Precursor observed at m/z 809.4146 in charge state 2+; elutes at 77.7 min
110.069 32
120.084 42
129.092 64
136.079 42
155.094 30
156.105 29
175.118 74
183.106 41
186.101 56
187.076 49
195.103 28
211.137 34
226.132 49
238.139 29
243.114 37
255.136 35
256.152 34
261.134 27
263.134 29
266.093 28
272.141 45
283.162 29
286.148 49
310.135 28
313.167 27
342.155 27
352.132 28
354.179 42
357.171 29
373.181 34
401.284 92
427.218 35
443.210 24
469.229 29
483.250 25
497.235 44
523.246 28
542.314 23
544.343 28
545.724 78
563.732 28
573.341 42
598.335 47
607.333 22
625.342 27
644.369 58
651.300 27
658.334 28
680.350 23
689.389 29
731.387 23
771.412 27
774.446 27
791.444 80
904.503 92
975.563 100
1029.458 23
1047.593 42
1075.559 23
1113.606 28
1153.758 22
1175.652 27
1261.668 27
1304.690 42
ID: AGAGGEEAALFAGDLLR
Est. probability: 0.99
Modifications: none
Monoisotopic mass: 1616.8158 Da
Share of listed intensity explained: 23%
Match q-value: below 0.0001
Protein: Peptide chain release factor 1 (prfA, Q8NR57)
Taxon: Corynebacterium glutamicum
Measured neutral mass: 1616.815 Da
Stretches of unproven order: A1-G5, E7-A8, A9-L10, G13-D14
Peak annotations: 120.084 -> imm F, 175.118 -> y1, 401.284 -> y3, 573.341 -> y5, 644.369 -> y6, 791.444 -> y7, 975.563 -> y9, 1175.652 -> y11, 1304.690 -> y12

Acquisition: Taxon: Corynebacterium glutamicum ATCC 13032. Sample conditions: strain: ATCC 13032; genotype: wild type; material: cells; medium: glucose minimal medium; time: late exponential phase; treatment: regular iron; dose: 36 µM iron. Peptides were produced with trypsin as the protease. Acquisition was done on TripleTOF 6600.